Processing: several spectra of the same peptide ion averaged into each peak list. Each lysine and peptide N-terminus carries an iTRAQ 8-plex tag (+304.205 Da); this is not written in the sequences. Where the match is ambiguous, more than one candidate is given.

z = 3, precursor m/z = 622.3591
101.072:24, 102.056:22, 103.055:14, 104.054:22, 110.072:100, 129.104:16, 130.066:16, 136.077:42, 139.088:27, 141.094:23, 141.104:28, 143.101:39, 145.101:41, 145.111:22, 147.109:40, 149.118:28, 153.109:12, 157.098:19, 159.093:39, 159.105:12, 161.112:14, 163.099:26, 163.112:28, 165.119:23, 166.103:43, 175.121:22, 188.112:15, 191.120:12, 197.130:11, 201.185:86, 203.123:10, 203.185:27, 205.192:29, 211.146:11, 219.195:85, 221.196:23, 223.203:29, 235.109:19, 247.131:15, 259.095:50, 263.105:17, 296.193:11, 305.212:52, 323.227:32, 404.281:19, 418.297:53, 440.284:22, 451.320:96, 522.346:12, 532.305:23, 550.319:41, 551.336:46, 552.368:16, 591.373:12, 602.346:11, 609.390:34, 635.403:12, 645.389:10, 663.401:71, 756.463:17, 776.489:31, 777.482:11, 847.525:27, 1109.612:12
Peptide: SGTLLAFDFGTK (confidence 0.99)
Elemental formula: C72[13C]14H137N19[15N]2O24 | Theoretical neutral mass: 1864.0556 Da | Matched intensity: 26% | Cleavages seen: 8 of 11 | Stretches of unproven order: S1-T3, F7-D8
Assignments:
- y3-H2O 2+, 296.193
- intact tag, 305.212
- y1, 451.320
- b3-H2O, 532.305
- b3, 550.319
- y2, 552.368
- y3-H2O, 591.373
- y3, 609.390
- a4, 635.403
- b4-H2O, 645.389
- b4, 663.401
- y4, 756.463
- b5, 776.489
- b5 isotope, 777.482
- b6, 847.525
- b8, 1109.612

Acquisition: The sample analysed here came from Escherichia coli. Fragmented using HCD.